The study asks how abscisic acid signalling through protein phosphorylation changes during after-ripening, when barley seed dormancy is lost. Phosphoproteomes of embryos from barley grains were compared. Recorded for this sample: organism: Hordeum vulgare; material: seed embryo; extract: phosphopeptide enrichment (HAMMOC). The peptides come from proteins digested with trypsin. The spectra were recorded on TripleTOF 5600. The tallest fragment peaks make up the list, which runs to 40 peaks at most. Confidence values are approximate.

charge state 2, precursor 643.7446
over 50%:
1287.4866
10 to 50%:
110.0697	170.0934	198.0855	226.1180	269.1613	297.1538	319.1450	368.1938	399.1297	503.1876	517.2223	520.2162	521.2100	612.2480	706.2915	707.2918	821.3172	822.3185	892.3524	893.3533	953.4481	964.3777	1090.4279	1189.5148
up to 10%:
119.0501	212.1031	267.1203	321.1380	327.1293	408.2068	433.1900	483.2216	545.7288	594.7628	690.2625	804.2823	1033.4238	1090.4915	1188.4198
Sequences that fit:
1. VGS[Phospho]AADWSNHY (99%)
Formula: C53H72N15O21P
Monoisotopic mass: 1285.4765 Da
Precursor mass error: -1.4 ppm
Matched intensity: 34%
Precursor neutral mass: 1285.475 Da
Stretches of unproven order: V1-A4, H10-Y11
Interpreted peaks: 520.2162: y4; 368.1938: b5-98; 319.1450: y2; 226.1180: b3-98; 821.3172: y6; 706.2915: y5; 110.0697: H immonium; 297.1538: b4-98; 892.3524: y7; 503.1876: y4-17; 804.2823: y6-17; 483.2216: b6-98; 433.1900: y3; 594.7628: precursor-98^2+